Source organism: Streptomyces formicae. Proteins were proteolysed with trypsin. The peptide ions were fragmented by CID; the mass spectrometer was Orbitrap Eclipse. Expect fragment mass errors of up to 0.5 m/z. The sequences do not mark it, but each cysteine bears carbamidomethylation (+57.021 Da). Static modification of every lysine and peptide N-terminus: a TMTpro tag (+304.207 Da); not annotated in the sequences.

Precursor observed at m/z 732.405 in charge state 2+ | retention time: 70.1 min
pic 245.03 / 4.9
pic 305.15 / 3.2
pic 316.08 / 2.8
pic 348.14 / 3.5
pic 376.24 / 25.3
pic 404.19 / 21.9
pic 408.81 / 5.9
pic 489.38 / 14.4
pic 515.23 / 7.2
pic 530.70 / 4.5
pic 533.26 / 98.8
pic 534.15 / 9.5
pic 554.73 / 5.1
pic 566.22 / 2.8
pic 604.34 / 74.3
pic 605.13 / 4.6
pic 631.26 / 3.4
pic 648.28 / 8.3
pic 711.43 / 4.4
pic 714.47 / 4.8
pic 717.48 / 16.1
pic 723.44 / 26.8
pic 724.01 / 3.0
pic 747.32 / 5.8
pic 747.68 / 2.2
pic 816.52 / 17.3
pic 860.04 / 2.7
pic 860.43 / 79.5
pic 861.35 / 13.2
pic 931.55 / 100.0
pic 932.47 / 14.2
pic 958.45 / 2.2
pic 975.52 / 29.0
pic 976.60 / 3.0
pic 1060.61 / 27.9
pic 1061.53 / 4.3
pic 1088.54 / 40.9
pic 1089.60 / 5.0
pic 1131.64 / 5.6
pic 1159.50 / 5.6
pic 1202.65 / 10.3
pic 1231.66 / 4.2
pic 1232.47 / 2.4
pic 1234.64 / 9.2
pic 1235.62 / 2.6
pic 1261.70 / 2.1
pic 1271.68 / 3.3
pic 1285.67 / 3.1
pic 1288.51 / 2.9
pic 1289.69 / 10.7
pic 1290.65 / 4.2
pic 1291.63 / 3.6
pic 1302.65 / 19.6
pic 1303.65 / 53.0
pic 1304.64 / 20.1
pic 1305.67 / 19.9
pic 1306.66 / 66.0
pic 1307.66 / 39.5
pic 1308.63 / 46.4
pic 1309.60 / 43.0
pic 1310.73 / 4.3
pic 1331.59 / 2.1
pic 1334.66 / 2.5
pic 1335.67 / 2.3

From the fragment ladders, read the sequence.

Given a precursor m/z of 732.405 and a charge of 2+, the neutral mass equals 1462.795 Da.

Here is the y series, read from the C-terminus and starting from water plus a proton (19.018):
y? 404.19: +385.17 = an unassigned stretch
y? 533.26: +129.07 = E
y? 648.28: +115.02 = D
y? 747.32: +99.04 = V
y? 860.43: +113.11 = L/I
y? 975.52: +115.09 = D
y? 1088.54: +113.02 = L/I
Whole peptide (MH+) minus the last y ion: 375.26 = A with the terminal +304.21

b series from the N-terminal end, starting value H+ (1.007):
b1 376.24: +375.23 = A with the terminal +304.21
b2 489.38: +113.14 = L/I
b3 604.34: +114.96 = D
b4 717.48: +113.14 = L/I
b5 816.52: +99.04 = V
b6 931.55: +115.03 = D
b7 1060.61: +129.06 = E
b8 1131.64: +71.03 = A
b9 1202.65: +71.01 = A
b10 1289.69: +87.04 = S
The last b ion falls 156.10 short of MH+ minus water, which corresponds to R

Result: AIDLVDEAASR, 1462.795 Da (calculated). The masses do not tell L from I, so that choice is not read from the ladders.

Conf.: 99%
Fragment matches: y4 = 404.19 | y5 = 533.26 | y6 = 648.28 | y7 = 747.32 | y8 = 860.43 | y9 = 975.52 | y10 = 1088.54 | b1 = 376.24 | b2 = 489.38 | b3 = 604.34 | b4 = 717.48 | b5 = 816.52 | b6 = 931.55 | b7 = 1060.61 | b8 = 1131.64 | b9 = 1202.65 | b10 = 1289.69 | y2-NH3 = 245.03 | y5-H2O = 515.23 | y6-NH3 = 631.26 | y9-NH3 = 958.45 | b10-H2O = 1271.68 | a10 = 1261.70 | prec-H2O(2+) = 723.44 | y5+i = 534.15 | y8+i = 861.35 | b6+i = 932.47 | y9+i = 976.60 | b7+i = 1061.53 | y10+i = 1089.60 | b10+i = 1290.65